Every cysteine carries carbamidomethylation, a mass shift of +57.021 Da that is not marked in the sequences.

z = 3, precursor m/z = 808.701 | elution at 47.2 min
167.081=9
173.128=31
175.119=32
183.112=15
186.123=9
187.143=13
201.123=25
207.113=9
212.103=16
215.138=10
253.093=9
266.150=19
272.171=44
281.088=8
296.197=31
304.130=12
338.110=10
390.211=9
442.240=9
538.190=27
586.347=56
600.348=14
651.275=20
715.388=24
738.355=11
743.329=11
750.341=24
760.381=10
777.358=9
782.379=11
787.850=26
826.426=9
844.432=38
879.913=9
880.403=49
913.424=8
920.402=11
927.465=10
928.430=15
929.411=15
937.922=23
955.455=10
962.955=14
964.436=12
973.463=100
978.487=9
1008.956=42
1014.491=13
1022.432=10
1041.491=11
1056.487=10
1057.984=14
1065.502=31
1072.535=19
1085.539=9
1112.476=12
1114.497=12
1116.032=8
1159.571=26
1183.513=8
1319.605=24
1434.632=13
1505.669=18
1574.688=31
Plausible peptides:
1. T(+79.97)ACKHLWKCSVEHHTFFR (confidence 90%)
Molecular formula: C105H155N32O29PS2
Calculated monoisotopic mass: 2423.0817 Da
Protein: Band 4.1-like protein 4A (Epb41l4a, P52963)
Protein positions: 279-296
Organism: Mus musculus
Order not fixed by the main ion series: T1-K8, H13-F17
Peak labels: y(1) (175.12), y(6)-H2O (826.43), y(6) (844.43), y(7)-H2O (955.46), y(7) (973.46), y(8) (1072.54), y(9) (1159.57), y(10) (1319.61), b(11)-NH3 (1434.63)

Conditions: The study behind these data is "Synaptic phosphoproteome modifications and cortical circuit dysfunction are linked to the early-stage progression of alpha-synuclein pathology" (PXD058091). The sample is from Mus musculus. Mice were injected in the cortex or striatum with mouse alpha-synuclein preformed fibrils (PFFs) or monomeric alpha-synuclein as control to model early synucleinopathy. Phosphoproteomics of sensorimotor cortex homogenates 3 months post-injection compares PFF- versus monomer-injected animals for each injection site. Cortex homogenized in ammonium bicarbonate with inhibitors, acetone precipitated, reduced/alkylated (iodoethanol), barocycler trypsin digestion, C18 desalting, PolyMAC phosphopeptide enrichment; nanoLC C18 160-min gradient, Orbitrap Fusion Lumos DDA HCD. Sample conditions: strain: C57; material: sensorimotor cortex homogenate; treatment: alpha-synuclein preformed fibrils; time: 3 months post-injection; extract: phosphopeptide enrichment (PolyMAC). Peptides were generated by digestion with trypsin. Note that the data were acquired on Orbitrap Fusion Lumos with HCD fragmentation.